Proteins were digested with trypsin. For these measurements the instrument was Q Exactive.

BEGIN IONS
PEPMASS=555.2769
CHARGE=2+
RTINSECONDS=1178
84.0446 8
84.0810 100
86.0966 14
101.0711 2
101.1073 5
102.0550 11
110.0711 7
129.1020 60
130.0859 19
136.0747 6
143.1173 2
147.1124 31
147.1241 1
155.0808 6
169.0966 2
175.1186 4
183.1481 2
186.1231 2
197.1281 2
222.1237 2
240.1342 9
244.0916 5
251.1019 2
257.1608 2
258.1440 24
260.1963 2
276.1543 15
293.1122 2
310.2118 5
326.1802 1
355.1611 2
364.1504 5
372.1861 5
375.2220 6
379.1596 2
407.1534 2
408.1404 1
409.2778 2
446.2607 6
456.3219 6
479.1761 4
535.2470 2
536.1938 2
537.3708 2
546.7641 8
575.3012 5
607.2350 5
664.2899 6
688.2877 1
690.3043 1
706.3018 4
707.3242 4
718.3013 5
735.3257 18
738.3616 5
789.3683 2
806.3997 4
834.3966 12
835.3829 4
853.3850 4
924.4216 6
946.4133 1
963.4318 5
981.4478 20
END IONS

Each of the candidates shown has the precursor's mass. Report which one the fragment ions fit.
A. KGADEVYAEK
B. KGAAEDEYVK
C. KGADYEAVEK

Candidate C.

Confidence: very high
Labelled peaks: 84.0446 imm. E-H2O; 84.0810 imm. K-NH3; 101.1073 a1; 102.0550 imm. E; 129.1020 y1-H2O; 130.0859 y1-NH3; 136.0747 imm. Y; 147.1124 y1; 169.0966 b2-NH3; 186.1231 b2; 240.1342 b3-NH3; 244.0916 int(GAD); 257.1608 b3; 258.1440 y2-H2O; 276.1543 y2; 293.1122 int(YE); 355.1611 b4-NH3; 364.1504 int(YEA); 372.1861 b4; 375.2220 y3; 407.1534 int(GADY); 408.1404 int(DYE); 446.2607 y4; 479.1761 int(ADYE); 535.2470 b5; 546.7641 parent-NH3 2+; 575.3012 y5; 664.2899 b6; 718.3013 b7-NH3; 735.3257 b7; 738.3616 y6; 806.3997 a8; 834.3966 b8; 835.3829 y7-H2O; 853.3850 y7; 924.4216 y8; 946.4133 b9-NH3; 963.4318 b9; 981.4478 y9